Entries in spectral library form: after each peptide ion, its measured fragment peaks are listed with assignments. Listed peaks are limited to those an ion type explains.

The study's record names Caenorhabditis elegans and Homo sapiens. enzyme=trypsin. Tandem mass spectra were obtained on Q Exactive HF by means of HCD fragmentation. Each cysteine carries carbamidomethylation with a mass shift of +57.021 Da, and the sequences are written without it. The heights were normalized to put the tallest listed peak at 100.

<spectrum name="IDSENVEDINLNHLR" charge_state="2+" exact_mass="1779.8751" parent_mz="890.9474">
<msms>
<p mz="175.119" intensity="27" ion="y1"/>
<p mz="186.124" intensity="10" ion="int(NV-CO)"/>
<p mz="189.087" intensity="6" ion="int(SE-CO)"/>
<p mz="199.072" intensity="6" ion="int(SE-H2O)"/>
<p mz="201.124" intensity="10" ion="a2"/>
<p mz="203.067" intensity="6" ion="int(DS)"/>
<p mz="214.119" intensity="9" ion="int(NV)"/>
<p mz="217.082" intensity="18" ion="int(SE)"/>
<p mz="229.118" intensity="28" ion="b2"/>
<p mz="244.092" intensity="10" ion="int(EN)"/>
<p mz="288.202" intensity="17" ion="y2"/>
<p mz="298.139" intensity="12" ion="b3-H2O"/>
<p mz="314.098" intensity="12" ion="int(DSE-H2O)"/>
<p mz="316.150" intensity="13" ion="b3"/>
<p mz="331.125" intensity="21" ion="int(SEN)"/>
<p mz="332.110" intensity="8" ion="int(DSE)"/>
<p mz="343.162" intensity="8" ion="int(ENV)"/>
<p mz="425.262" intensity="17" ion="y3"/>
<p mz="427.181" intensity="11" ion="b4-H2O"/>
<p mz="430.193" intensity="6" ion="int(SENV)"/>
<p mz="445.194" intensity="6" ion="b4"/>
<p mz="446.151" intensity="14" ion="int(DSEN)"/>
<p mz="522.277" intensity="5" ion="y4-NH3"/>
<p mz="539.306" intensity="24" ion="y4"/>
<p mz="541.224" intensity="7" ion="b5-H2O"/>
<p mz="542.208" intensity="14" ion="b5-NH3"/>
<p mz="559.237" intensity="10" ion="b5"/>
<p mz="641.281" intensity="6" ion="b6-NH3"/>
<p mz="652.393" intensity="13" ion="y5"/>
<p mz="658.305" intensity="9" ion="b6"/>
<p mz="668.853" intensity="5" ion="y11²⁺"/>
<p mz="749.407" intensity="6" ion="y6-NH3"/>
<p mz="766.433" intensity="42" ion="y6"/>
<p mz="776.886" intensity="4" ion="y13²⁺"/>
<p mz="862.496" intensity="5" ion="y7-NH3"/>
<p mz="879.517" intensity="41" ion="y7"/>
<p mz="977.518" intensity="5" ion="y8-NH3"/>
<p mz="994.545" intensity="54" ion="y8"/>
<p mz="1105.576" intensity="9" ion="y9-H2O"/>
<p mz="1106.560" intensity="13" ion="y9-NH3"/>
<p mz="1123.586" intensity="100" ion="y9"/>
<p mz="1222.659" intensity="32" ion="y10"/>
<p mz="1319.667" intensity="7" ion="y11-NH3"/>
<p mz="1336.698" intensity="27" ion="y11"/>
<p mz="1552.773" intensity="6" ion="y13"/>
</msms>
</spectrum>
Confidence in the match: firm, 99%

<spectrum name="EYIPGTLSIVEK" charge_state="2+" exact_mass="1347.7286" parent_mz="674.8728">
<msms>
<p mz="102.055" intensity="10" ion="a1"/>
<p mz="129.103" intensity="11" ion="y1-H2O"/>
<p mz="130.086" intensity="6" ion="y1-NH3"/>
<p mz="136.076" intensity="16" ion="Imm-Y"/>
<p mz="147.113" intensity="14" ion="y1"/>
<p mz="155.081" intensity="9" ion="int(PG)"/>
<p mz="173.129" intensity="4" ion="int(LS-CO)"/>
<p mz="197.129" intensity="4" ion="int(TL-H2O)"/>
<p mz="201.124" intensity="9" ion="int(LS)"/>
<p mz="215.139" intensity="8" ion="int(TL)"/>
<p mz="238.119" intensity="4" ion="int(PGT-H2O)"/>
<p mz="256.129" intensity="9" ion="int(PGT)"/>
<p mz="258.145" intensity="9" ion="y2-H2O"/>
<p mz="265.118" intensity="100" ion="a2"/>
<p mz="275.103" intensity="19" ion="b2-H2O"/>
<p mz="293.113" intensity="73" ion="b2"/>
<p mz="357.213" intensity="4" ion="y3-H2O"/>
<p mz="369.214" intensity="8" ion="int(IPGT)"/>
<p mz="375.225" intensity="7" ion="y3"/>
<p mz="456.246" intensity="11" ion="int(PGTLS)"/>
<p mz="463.272" intensity="14" ion="y9-H2O²⁺"/>
<p mz="472.277" intensity="28" ion="y9²⁺"/>
<p mz="569.328" intensity="6" ion="int(PGTLSI)"/>
<p mz="575.341" intensity="12" ion="y5"/>
<p mz="789.468" intensity="6" ion="y7"/>
<p mz="846.497" intensity="11" ion="y8"/>
<p mz="943.548" intensity="63" ion="y9"/>
</msms>
</spectrum>
Confidence in the match: firm, 99%

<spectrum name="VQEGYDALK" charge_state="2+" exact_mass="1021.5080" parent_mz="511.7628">
<msms>
<p mz="72.081" intensity="100" ion="Imm-V"/>
<p mz="84.045" intensity="11" ion="Imm-E-H2O"/>
<p mz="84.081" intensity="16" ion="Imm-K-NH3"/>
<p mz="86.097" intensity="63" ion="Imm-L/I"/>
<p mz="101.071" intensity="8" ion="Imm-Q"/>
<p mz="102.055" intensity="10" ion="Imm-E"/>
<p mz="129.102" intensity="24" ion="y1-H2O"/>
<p mz="130.087" intensity="15" ion="y1-NH3"/>
<p mz="136.076" intensity="32" ion="Imm-Y"/>
<p mz="147.113" intensity="28" ion="y1"/>
<p mz="187.071" intensity="6" ion="int(EG)"/>
<p mz="211.108" intensity="18" ion="b2-NH3"/>
<p mz="228.134" intensity="21" ion="b2"/>
<p mz="260.197" intensity="11" ion="y2"/>
<p mz="331.233" intensity="16" ion="y3"/>
<p mz="336.118" intensity="9" ion="int(GYD)"/>
<p mz="350.134" intensity="5" ion="int(EGY)"/>
<p mz="407.156" intensity="7" ion="int(GYDA)"/>
<p mz="446.258" intensity="9" ion="y4"/>
<p mz="453.223" intensity="15" ion="y8-H2O²⁺"/>
<p mz="666.351" intensity="16" ion="y6"/>
<p mz="777.380" intensity="5" ion="y7-H2O"/>
<p mz="795.391" intensity="19" ion="y7"/>
<p mz="906.421" intensity="10" ion="y8-NH3"/>
</msms>
</spectrum>
Confidence in the match: firm, 99%